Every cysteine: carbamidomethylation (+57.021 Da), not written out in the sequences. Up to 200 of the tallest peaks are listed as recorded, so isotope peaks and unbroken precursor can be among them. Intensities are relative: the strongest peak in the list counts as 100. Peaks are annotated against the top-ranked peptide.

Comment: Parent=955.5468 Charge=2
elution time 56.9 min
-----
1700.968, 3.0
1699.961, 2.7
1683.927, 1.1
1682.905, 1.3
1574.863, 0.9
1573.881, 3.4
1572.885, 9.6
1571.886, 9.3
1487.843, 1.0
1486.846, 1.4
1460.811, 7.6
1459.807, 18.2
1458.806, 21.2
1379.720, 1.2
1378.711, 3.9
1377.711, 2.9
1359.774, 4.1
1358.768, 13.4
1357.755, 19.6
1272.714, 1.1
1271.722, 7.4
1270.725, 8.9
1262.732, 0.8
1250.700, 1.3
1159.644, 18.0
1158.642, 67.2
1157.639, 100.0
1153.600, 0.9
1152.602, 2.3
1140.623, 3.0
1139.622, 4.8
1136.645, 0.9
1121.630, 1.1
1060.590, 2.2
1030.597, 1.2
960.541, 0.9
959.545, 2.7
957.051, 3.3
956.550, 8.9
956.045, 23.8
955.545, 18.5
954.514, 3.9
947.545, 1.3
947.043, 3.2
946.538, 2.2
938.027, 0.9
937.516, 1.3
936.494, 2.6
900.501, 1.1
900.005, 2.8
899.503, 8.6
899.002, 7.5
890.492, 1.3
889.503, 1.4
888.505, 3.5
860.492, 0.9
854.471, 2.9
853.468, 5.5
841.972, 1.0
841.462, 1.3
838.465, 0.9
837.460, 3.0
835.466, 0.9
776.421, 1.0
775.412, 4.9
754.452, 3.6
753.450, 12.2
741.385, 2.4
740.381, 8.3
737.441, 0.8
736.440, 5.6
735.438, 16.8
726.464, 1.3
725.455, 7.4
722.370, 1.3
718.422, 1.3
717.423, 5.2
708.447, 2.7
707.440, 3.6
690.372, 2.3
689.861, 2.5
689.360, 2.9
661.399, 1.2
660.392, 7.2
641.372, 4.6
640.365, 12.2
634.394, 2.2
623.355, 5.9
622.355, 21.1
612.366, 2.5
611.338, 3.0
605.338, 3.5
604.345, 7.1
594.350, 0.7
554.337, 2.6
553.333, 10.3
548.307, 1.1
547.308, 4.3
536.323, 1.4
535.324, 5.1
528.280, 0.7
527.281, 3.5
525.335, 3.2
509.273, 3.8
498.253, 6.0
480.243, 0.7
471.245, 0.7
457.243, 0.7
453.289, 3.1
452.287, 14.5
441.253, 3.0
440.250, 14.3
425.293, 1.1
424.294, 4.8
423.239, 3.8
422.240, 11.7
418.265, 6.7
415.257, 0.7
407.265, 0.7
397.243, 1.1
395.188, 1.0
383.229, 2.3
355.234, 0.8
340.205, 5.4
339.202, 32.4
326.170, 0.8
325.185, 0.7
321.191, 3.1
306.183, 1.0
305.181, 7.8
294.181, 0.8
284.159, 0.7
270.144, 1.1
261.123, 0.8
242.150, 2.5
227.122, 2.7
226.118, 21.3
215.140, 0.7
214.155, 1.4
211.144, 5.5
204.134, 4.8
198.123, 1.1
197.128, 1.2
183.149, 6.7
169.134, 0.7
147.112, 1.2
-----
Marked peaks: 147.112 y1, 204.134 y2, 305.181 y3, 418.265 y4, 547.308 y5, 660.392 y6, 775.412 y7, 888.505 y8, 959.545 y9, 1060.590 y10, 1157.639 y11, 1270.725 y12, 1357.755 y13, 1458.806 y14, 1571.886 y15, 899.002 y17²⁺, 211.144 b2, 339.202 b3, 452.287 b4, 553.333 b5, 640.365 b6, 753.450 b7, 1250.700 b12, 1139.622 y11-H2O, 1682.905 y16-NH3, 890.492 y17-NH3²⁺, 321.191 b3-H2O, 535.324 b5-H2O, 622.355 b6-H2O, 735.438 b7-H2O, 183.149 a2, 424.294 a4, 525.335 a5, 725.455 a7, 946.538 prec-H2O²⁺, 955.545 prec²⁺, 197.128 LT-H2O internal, 198.123 PQ-CO internal, 214.155 QL-CO internal, 215.140 LT internal, 226.118 PQ internal, 242.150 QL internal, 270.144 PTA internal, 383.229 IPTA internal, 415.257 LTSI internal, 440.250 PQLT internal, 471.245 LDLE internal, 498.253 PTALD internal, 527.281 PQLTS internal, 611.338 PTALDL internal, 227.122 PQ internal isotope, 306.183 y3 isotope, 340.205 b3 isotope, 441.253 PQLT internal isotope, 453.289 b4 isotope, 528.280 PQLTS internal isotope, 536.323 b5-H2O isotope, 548.307 y5 isotope, 554.337 b5 isotope, 623.355 b6-H2O isotope, 641.372 b6 isotope, 661.399 y6 isotope, 726.464 a7 isotope, 736.440 b7-H2O isotope, 737.441 b7-H2O 2nd isotope, 754.452 b7 isotope, 776.421 y7 isotope, 889.503 y8 isotope, 899.503 y17²⁺ isotope, 900.005 y17²⁺ 2nd isotope, 900.501 y17²⁺ 3rd isotope, 947.043 prec-H2O²⁺ isotope, 947.545 prec-H2O²⁺ 2nd isotope, 956.045 prec²⁺ isotope, 956.550 prec²⁺ 2nd isotope, 957.051 prec²⁺ 3rd isotope, 960.541 y9 isotope, 1140.623 y11-H2O isotope, 1158.642 y11 isotope, 1159.644 y11 2nd isotope, 1271.722 y12 isotope, 1272.714 y12 2nd isotope, 1358.768 y13 isotope, 1359.774 y13 2nd isotope, 1459.807 y14 isotope, 1460.811 y14 2nd isotope, 1572.885 y15 isotope, 1573.881 y15 2nd isotope
Putative peptide: LPQLTSIPTALDLELTGK - near certain
Chemical formula: C86H148N20O28
Precursor mass error: +1.0 ppm
Matched intensity: 85%
Bond coverage: 17 of 17
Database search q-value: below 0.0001
Species: Nezara viridula
Precursor neutral mass: 1909.079 Da
Residues the ladder does not order: none

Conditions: Sample organism: Nezara viridula. Salivary glands from four mature females dissected, crushed and sonicated in extraction buffer; reduced, alkylated, cleaned up with a 2D Clean-Up Kit, digested in solution with trypsin; LC-MS/MS on Q Exactive Plus, positive ion mode. Proteolytic enzyme: trypsin. The mass spectrometer was Q Exactive Plus.